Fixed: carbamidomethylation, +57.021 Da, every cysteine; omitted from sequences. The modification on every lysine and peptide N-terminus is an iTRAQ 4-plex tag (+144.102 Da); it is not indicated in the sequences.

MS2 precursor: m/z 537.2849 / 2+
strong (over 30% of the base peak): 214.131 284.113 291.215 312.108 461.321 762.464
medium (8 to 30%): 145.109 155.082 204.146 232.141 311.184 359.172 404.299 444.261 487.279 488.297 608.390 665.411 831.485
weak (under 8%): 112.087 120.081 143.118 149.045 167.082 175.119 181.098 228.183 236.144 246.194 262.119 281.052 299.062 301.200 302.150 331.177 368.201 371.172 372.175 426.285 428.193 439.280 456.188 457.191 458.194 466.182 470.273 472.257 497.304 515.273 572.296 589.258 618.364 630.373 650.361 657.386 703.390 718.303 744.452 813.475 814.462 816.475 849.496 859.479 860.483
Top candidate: S(ph)PGFGIK [99%]
Mods: phosphorylation on S1 | Chemical formula: C41[13C]6H77N10[15N]2O14P | Calculated monoisotopic mass: 1072.5562 Da | Error: -0.9 ppm | Share of listed intensity explained: 64% | Cleavages seen: 6 of 6 | Precursor neutral mass: 1072.555 Da | Stretches of unproven order: none
Ion assignments:
- 291.22: y(1)
- 404.30: y(2)
- 461.32: y(3)
- 608.39: y(4)
- 665.41: y(5)
- 762.46: y(6)
- 312.11: b(1)
- 466.18: b(3)
- 311.18: b(2)-H3PO4
- 515.27: b(4)-H3PO4
- 572.30: b(5)-H3PO4
- 284.11: a(1)
- 488.30: p-H3PO4^2
- 155.08: int(PG)
- 262.12: int(GFG)
- 302.15: int(PGF)
- 359.17: int(PGFG)
- 472.26: int(PGFGI)
- 120.08: F immonium
- 145.11: intact tag

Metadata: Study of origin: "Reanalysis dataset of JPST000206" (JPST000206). The biological source of the sample is Homo sapiens. Conditions of this sample: strain: HCT116; material: cells; extract: IMAC phosphopeptide enrichment; itraq mix: metastatic clone (116, 117) and non-metastatic parent clone (114, 115). Digest: trypsin. Instrument = LTQ Orbitrap Velos.